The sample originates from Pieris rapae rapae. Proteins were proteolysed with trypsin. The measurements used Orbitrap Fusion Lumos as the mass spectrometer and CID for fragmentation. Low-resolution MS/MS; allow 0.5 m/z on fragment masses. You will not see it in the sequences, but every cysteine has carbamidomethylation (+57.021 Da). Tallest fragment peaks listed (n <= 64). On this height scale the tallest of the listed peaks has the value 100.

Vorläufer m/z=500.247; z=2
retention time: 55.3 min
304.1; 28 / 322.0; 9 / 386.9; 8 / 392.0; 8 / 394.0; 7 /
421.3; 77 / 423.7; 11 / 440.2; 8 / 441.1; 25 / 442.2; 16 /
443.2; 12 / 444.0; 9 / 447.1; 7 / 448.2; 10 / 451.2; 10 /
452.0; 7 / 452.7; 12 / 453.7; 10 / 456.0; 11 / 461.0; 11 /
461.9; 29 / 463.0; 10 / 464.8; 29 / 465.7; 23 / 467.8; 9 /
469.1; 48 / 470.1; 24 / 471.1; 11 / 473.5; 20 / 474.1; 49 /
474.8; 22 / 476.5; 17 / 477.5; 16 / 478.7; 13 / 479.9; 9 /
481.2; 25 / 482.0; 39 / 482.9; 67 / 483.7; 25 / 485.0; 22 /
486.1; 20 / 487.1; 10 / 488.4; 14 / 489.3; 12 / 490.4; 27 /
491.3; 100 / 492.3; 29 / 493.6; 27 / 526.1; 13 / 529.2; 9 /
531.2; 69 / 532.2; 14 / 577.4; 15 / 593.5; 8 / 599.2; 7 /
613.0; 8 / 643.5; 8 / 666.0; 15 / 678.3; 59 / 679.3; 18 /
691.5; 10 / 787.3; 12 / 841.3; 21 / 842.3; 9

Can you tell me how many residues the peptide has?
Peptide length = 9 residues.

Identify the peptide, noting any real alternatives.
{"ASYFGGELR": "99%"}

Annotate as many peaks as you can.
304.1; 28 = b3-H2O / 322.0; 9 = b3 / 386.9; 8 = none / 392.0; 8 = none / 394.0; 7 = none /
421.3; 77 = y7²⁺ / 423.7; 11 = none / 440.2; 8 = none / 441.1; 25 = none / 442.2; 16 = none /
443.2; 12 = none / 444.0; 9 = none / 447.1; 7 = none / 448.2; 10 = none / 451.2; 10 = none /
452.0; 7 = none / 452.7; 12 = none / 453.7; 10 = none / 456.0; 11 = none / 461.0; 11 = none /
461.9; 29 = none / 463.0; 10 = none / 464.8; 29 = y8²⁺ / 465.7; 23 = none / 467.8; 9 = none /
469.1; 48 = b4 / 470.1; 24 = none / 471.1; 11 = none / 473.5; 20 = none / 474.1; 49 = y4 /
474.8; 22 = none / 476.5; 17 = none / 477.5; 16 = none / 478.7; 13 = none / 479.9; 9 = none /
481.2; 25 = none / 482.0; 39 = none / 482.9; 67 = none / 483.7; 25 = none / 485.0; 22 = none /
486.1; 20 = none / 487.1; 10 = none / 488.4; 14 = none / 489.3; 12 = none / 490.4; 27 = none /
491.3; 100 = precursor-H2O²⁺ / 492.3; 29 = none / 493.6; 27 = none / 526.1; 13 = b5 / 529.2; 9 = none /
531.2; 69 = y5 / 532.2; 14 = y5 13C / 577.4; 15 = none / 593.5; 8 = none / 599.2; 7 = none /
613.0; 8 = none / 643.5; 8 = none / 666.0; 15 = none / 678.3; 59 = y6 / 679.3; 18 = y6 13C /
691.5; 10 = none / 787.3; 12 = none / 841.3; 21 = y7 / 842.3; 9 = y7 13C